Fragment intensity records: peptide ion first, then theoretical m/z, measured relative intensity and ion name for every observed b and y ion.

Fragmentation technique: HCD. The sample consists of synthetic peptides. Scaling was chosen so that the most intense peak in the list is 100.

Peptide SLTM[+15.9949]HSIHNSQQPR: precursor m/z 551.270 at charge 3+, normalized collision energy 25
Mz 175.119 h 1 label y1 | Mz 201.123 h 19 label b2 | Mz 272.172 h 4 label y2 | Mz 302.171 h 5 label b3 | Mz 365.186 h 2 label y6^2 | Mz 400.230 h 3 label y3 | Mz 433.715 h 14 label y7^2 | Mz 449.206 h 1 label b4
Mz 462.224 h 18 label b8^2 | Mz 490.257 h 2 label y8^2 | Mz 519.245 h 14 label b9^2 | Mz 528.289 h 5 label y4 | Mz 533.773 h 14 label y9^2 | Mz 562.761 h 5 label b10^2 | Mz 586.265 h 3 label b5 | Mz 602.302 h 26 label y10^2
Mz 615.321 h 13 label y5 | Mz 626.791 h 2 label b11^2 | Mz 673.297 h 2 label b6 | Mz 675.820 h 19 label y11^2 | Mz 690.820 h 4 label b12^2 | Mz 726.344 h 100 label y12^2 | Mz 729.364 h 20 label y6 | Mz 782.886 h 1 label y13^2
Mz 786.381 h 4 label b7 | Mz 866.423 h 3 label y7 | Mz 923.440 h 1 label b8 | Mz 979.507 h 1 label y8 | Mz 1066.539 h 1 label y9 | Mz 1203.598 h 1 label y10

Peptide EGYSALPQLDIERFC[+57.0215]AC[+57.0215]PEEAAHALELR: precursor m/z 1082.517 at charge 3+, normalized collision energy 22
Mz 175.119 h 2 label y1 | Mz 187.071 h 2 label b2 | Mz 288.203 h 10 label y2 | Mz 350.135 h 2 label b3 | Mz 417.246 h 2 label y3 | Mz 437.167 h 2 label b4 | Mz 508.204 h 13 label b5 | Mz 530.330 h 2 label y4
Mz 601.367 h 2 label y5 | Mz 618.323 h 12 label y11^2 | Mz 621.288 h 32 label b6 | Mz 698.338 h 5 label y12^2 | Mz 738.426 h 5 label y6 | Mz 925.941 h 2 label b16^2 | Mz 959.483 h 2 label b9 | Mz 1005.956 h 7 label b17^2
Mz 1029.978 h 2 label y17^2 | Mz 1074.510 h 12 label b10 | Mz 1086.520 h 8 label y18^2 | Mz 1144.033 h 6 label y19^2 | Mz 1200.575 h 5 label y20^2 | Mz 1235.638 h 14 label y11 | Mz 1313.131 h 100 label y22^2 | Mz 1369.673 h 13 label y23^2
Mz 1405.192 h 7 label y24^2 | Mz 1479.673 h 3 label b26^2

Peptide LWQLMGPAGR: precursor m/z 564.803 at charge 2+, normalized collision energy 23
Mz 175.119 h 5 label y1 | Mz 232.140 h 4 label y2 | Mz 300.171 h 62 label b2 | Mz 400.230 h 26 label y4 | Mz 415.221 h 21 label y8^2 | Mz 428.229 h 57 label b3 | Mz 457.252 h 91 label y5 | Mz 508.261 h 19 label y9^2
Mz 541.313 h 27 label b4 | Mz 588.292 h 62 label y6 | Mz 672.354 h 24 label b5 | Mz 701.376 h 71 label y7 | Mz 729.375 h 5 label b6 | Mz 829.435 h 100 label y8 | Mz 897.465 h 4 label b8

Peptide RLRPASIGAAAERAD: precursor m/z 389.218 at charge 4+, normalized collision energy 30
Mz 134.045 h 8 label y1 | Mz 205.082 h 2 label y2 | Mz 281.135 h 5 label y5^2 | Mz 341.211 h 12 label b6^2 | Mz 361.183 h 15 label y3 | Mz 397.753 h 5 label b7^2 | Mz 426.264 h 90 label b8^2 | Mz 450.597 h 3 label b13^3
Mz 461.783 h 100 label b9^2 | Mz 490.226 h 55 label y4 | Mz 497.301 h 35 label b10^2 | Mz 561.263 h 71 label y5 | Mz 632.300 h 17 label y6 | Mz 851.521 h 3 label b8 | Mz 922.558 h 2 label b9

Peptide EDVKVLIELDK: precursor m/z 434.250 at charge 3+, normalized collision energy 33
Mz 147.113 h 77 label y1 | Mz 245.077 h 6 label b2 | Mz 262.140 h 100 label y2 | Mz 309.179 h 4 label y5^2 | Mz 344.145 h 4 label b3 | Mz 375.224 h 62 label y3 | Mz 472.240 h 4 label b4 | Mz 479.303 h 6 label y8^2
Mz 504.266 h 99 label y4 | Mz 528.837 h 2 label y9^2 | Mz 571.309 h 11 label b5 | Mz 586.350 h 1 label y10^2 | Mz 617.350 h 48 label y5 | Mz 684.393 h 9 label b6 | Mz 730.435 h 16 label y6 | Mz 829.503 h 13 label y7
Mz 957.598 h 2 label y8

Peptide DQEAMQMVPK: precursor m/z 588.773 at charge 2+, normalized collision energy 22
Mz 244.093 h 56 label b2 | Mz 244.166 h 100 label y2 | Mz 343.234 h 13 label y3 | Mz 373.135 h 24 label b3 | Mz 444.173 h 18 label b4 | Mz 474.274 h 5 label y4 | Mz 602.333 h 14 label y5 | Mz 733.374 h 30 label y6
Mz 804.411 h 47 label y7 | Mz 834.312 h 14 label b7 | Mz 933.453 h 75 label y8

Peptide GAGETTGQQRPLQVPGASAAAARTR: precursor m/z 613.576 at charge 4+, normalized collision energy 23
Mz 129.066 h 9 label b2 | Mz 175.119 h 1 label y1 | Mz 186.087 h 7 label b3 | Mz 315.130 h 17 label b4 | Mz 343.525 h 6 label y11^3 | Mz 416.178 h 9 label b5 | Mz 466.257 h 1 label y10^2 | Mz 489.279 h 2 label y15^3
Mz 493.736 h 5 label b10^2 | Mz 514.783 h 25 label y11^2 | Mz 517.225 h 5 label b6 | Mz 541.313 h 7 label y16^3 | Mz 564.318 h 3 label y12^2 | Mz 574.247 h 2 label b7 | Mz 583.999 h 13 label y17^3 | Mz 598.805 h 4 label b12^2
Mz 626.685 h 11 label y18^3 | Mz 628.347 h 4 label y13^2 | Mz 645.693 h 57 label y19^3 | Mz 662.834 h 2 label b13^2 | Mz 679.375 h 61 label y20^3 | Mz 702.305 h 2 label b8 | Mz 712.368 h 5 label b14^2 | Mz 713.058 h 100 label y21^3
Mz 733.415 h 8 label y15^2 | Mz 756.072 h 11 label y22^3 | Mz 775.079 h 43 label y23^3 | Mz 830.364 h 1 label b9 | Mz 986.465 h 1 label b10